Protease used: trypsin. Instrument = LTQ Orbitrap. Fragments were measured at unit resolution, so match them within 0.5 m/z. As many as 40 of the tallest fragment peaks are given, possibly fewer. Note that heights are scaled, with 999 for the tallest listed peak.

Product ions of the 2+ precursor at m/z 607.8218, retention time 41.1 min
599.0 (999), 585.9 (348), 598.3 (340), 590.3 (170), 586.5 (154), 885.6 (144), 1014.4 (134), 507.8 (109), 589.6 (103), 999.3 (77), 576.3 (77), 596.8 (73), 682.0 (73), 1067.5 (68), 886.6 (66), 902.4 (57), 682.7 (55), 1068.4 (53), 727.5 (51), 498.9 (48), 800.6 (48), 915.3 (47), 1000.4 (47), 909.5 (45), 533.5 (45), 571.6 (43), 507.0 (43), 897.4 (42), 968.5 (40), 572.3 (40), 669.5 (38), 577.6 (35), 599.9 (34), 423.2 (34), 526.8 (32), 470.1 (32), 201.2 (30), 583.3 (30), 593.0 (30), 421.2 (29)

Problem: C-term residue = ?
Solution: K, that is, lysine.

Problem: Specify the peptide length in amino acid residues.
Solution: 11 amino acid residues.

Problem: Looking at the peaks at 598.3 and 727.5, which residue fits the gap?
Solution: For a gap of 129.2, the match is glutamate (E), with residue mass 129.0.

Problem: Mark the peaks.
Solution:
598.3 y_5
727.5 y_6
885.6 y_8
1014.4 y_9
507.8 y_9++
201.2 b_2
915.3 b_9
470.1 b_5-H2O
897.4 b_9-H2O
599.0 prec-H2O++
886.6 y_8 isotope

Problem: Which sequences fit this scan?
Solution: SLEGTEAQVFK[Label:13C(6)] [confident]

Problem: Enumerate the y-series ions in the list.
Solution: y5, y6, y8 and y9.